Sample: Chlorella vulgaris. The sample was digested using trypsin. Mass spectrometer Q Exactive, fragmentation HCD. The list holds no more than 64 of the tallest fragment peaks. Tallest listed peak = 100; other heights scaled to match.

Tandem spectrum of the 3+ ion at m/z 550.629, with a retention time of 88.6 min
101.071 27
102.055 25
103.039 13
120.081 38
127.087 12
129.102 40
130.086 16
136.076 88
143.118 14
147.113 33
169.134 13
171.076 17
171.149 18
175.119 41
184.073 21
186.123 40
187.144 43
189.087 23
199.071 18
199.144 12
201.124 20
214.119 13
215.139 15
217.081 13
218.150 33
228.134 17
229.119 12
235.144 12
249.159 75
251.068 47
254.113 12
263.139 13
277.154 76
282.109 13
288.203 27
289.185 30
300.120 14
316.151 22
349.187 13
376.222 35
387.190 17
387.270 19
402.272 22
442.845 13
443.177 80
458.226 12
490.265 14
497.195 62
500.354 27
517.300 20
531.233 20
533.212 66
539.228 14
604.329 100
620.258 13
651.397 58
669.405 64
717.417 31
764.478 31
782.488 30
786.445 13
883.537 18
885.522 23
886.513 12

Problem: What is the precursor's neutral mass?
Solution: 1648.865 Da [(m/z − 1.00728) × 3].

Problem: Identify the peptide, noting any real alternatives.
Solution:
1. IYVVQGGDTLSDIAAK (very high, 99%)

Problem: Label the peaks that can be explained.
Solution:
mz,ion
604.329,y6
136.076,immonium Y
277.154,b2
249.159,a2
129.102,y1-H2O
376.222,b3
218.150,y2
147.113,y1
717.417,y7
289.185,y3
101.071,immonium Q
402.272,y4
316.151,int. LSD
517.300,y5
201.124,y2-NH3
387.190,int. GDTL
130.086,y1-NH3
490.265,int. YVVQ

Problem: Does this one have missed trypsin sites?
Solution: The peptide contains none.

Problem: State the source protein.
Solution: Uncharacterized protein (D9Q98_009618, A0A9D4TFL4), residues 426 to 441.